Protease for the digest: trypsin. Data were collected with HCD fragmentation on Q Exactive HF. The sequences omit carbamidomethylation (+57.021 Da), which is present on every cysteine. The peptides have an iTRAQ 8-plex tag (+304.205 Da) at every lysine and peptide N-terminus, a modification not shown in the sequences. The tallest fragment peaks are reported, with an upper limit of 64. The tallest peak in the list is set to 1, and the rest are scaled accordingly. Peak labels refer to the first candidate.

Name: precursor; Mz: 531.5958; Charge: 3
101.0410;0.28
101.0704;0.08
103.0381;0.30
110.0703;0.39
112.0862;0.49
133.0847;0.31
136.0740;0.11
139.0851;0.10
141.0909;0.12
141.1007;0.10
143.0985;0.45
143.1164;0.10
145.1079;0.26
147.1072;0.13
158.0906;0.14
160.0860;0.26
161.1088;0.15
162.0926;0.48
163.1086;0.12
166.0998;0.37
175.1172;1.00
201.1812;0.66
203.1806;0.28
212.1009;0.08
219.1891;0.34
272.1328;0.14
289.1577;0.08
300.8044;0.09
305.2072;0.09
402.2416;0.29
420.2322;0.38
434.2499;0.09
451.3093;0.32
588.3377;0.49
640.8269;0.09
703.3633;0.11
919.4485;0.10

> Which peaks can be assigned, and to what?
y1 at 175.1172; y2 at 289.1577; y3 at 402.2416; y5 at 588.3377; y6 at 703.3633; b1 at 420.2322; y1-NH3 at 158.0906; y2-NH3 at 272.1328; y8-H3PO4 at 919.4485; imm R-NH3 at 112.0862; intact tag at 305.2072

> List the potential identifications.
DRS[+79.9663]FDSVINR (very high, 99%)

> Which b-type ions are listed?
b1.

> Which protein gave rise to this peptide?
Uncharacterized protein, isoform D (Dmel\CG2698, A0A0B4K6B9), residues 12 to 21; it is shared, with other genes numbering 1.

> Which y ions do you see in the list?
y1, y2, y3, y5 and y6.